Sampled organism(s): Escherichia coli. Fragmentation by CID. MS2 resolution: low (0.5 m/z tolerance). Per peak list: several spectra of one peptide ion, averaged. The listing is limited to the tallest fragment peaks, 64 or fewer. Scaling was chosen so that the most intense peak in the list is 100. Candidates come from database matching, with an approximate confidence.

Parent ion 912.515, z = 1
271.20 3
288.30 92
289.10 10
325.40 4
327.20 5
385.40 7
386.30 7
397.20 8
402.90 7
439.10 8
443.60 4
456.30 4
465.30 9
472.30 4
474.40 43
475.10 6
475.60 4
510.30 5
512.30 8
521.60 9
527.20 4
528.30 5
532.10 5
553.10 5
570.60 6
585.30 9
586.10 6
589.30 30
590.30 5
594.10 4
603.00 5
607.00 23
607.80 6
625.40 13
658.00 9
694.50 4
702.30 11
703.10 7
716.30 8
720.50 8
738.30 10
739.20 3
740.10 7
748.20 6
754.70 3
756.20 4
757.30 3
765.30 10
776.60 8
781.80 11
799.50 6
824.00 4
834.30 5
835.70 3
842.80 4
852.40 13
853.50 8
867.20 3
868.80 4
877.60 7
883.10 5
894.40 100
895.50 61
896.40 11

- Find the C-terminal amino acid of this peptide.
  R = arginine.

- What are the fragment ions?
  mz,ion
894.40,precursor-H2O+
288.30,y2+
474.40,y4+
589.30,y5+
625.40,b6+
702.30,y6+
738.30,b7+
439.10,b4+
720.50,b7-H2O+
590.30,y5+ isotope
739.20,b7+ isotope

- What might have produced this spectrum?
    IPLDADLR, probability 99%

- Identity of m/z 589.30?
  mz=589.30; ion=y5+; description=the last 5 residues (DADLR), charge 1+

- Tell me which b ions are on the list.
  b4, b6 and b7.

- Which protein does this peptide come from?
  Dual-action ribosomal maturation protein DarP (darP, P0A8X0), residues 57 to 64.

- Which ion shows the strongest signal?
  Assignment for m/z 894.40: precursor-H2O+, i.e. the whole peptide after loss of water.